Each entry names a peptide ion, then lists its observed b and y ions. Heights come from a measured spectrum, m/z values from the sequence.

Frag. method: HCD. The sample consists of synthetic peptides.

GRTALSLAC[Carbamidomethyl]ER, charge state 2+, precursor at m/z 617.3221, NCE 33
175.12/999 (y(1)),
214.13/409 (b(2)),
293.67/15 (b(6)²⁺),
304.16/127 (y(2)),
315.18/119 (b(3)),
350.21/35 (b(7)²⁺),
385.73/75 (b(8)²⁺),
386.21/72 (b(4)),
424.72/21 (y(7)²⁺),
464.19/141 (y(3)),
499.30/162 (b(5)),
510.76/15 (y(9)²⁺),
530.27/21 (b(10)²⁺),
535.23/328 (y(4)),
586.33/163 (b(6)),
588.81/99 (y(10)²⁺),
648.31/333 (y(5)),
699.41/289 (b(7)),
735.35/923 (y(6)),
770.45/523 (b(8)),
848.43/516 (y(7)),
919.47/456 (y(8)),
930.48/204 (b(9)),
1020.51/750 (y(9)),
1059.53/443 (b(10))

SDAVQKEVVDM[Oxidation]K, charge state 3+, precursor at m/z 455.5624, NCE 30
147.11/162 (y(1)),
203.07/999 (b(2)),
254.63/21 (y(4)²⁺),
274.10/401 (b(3)),
294.15/839 (y(2)),
373.17/71 (b(4)),
409.18/374 (y(3)),
432.73/120 (y(7)²⁺),
478.76/23 (b(9)²⁺),
496.76/131 (y(8)²⁺),
501.23/25 (b(5)),
508.24/462 (y(4)),
546.29/259 (y(9)²⁺),
581.81/557 (y(10)²⁺),
607.31/398 (y(5)),
629.33/22 (b(6)),
639.32/211 (y(11)²⁺),
736.35/266 (y(6)),
758.37/199 (b(7)),
857.44/71 (b(8)),
864.45/252 (y(7)),
992.51/59 (y(8))

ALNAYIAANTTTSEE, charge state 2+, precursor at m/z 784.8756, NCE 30
148.06/795 (y(1)),
185.13/513 (b(2)),
277.10/362 (y(2)),
299.17/925 (b(3)),
364.14/322 (y(3)),
370.21/999 (b(4)),
465.18/214 (y(4)),
533.27/752 (b(5)),
566.23/166 (y(5)),
646.36/355 (b(6)),
667.28/94 (y(6)),
717.39/210 (b(7)),
781.32/147 (y(7)),
788.43/108 (b(8)),
1003.52/131 (b(10))

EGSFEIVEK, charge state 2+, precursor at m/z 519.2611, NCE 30
147.11/539 (y(1)),
276.16/999 (y(2)),
375.22/819 (y(3)),
663.30/24 (b(6)),
908.47/25 (y(8))

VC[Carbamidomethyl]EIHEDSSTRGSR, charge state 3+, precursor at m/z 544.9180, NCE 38
175.12/89 (y(1)),
260.11/260 (b(2)),
262.15/9 (y(2)),
288.66/5 (y(5)²⁺),
319.17/76 (y(3)),
332.18/6 (y(6)²⁺),
375.70/523 (y(7)²⁺),
389.15/183 (b(3)),
433.21/193 (y(8)²⁺),
497.73/382 (y(9)²⁺),
502.23/8 (b(4)),
566.26/999 (y(10)²⁺),
622.80/531 (y(11)²⁺),
639.29/8 (b(5)),
687.32/545 (y(12)²⁺),
750.39/112 (y(7)),
767.34/390 (y(13)²⁺),
768.33/136 (b(6)),
865.41/55 (y(8)),
883.36/21 (b(7)),
994.45/39 (y(9))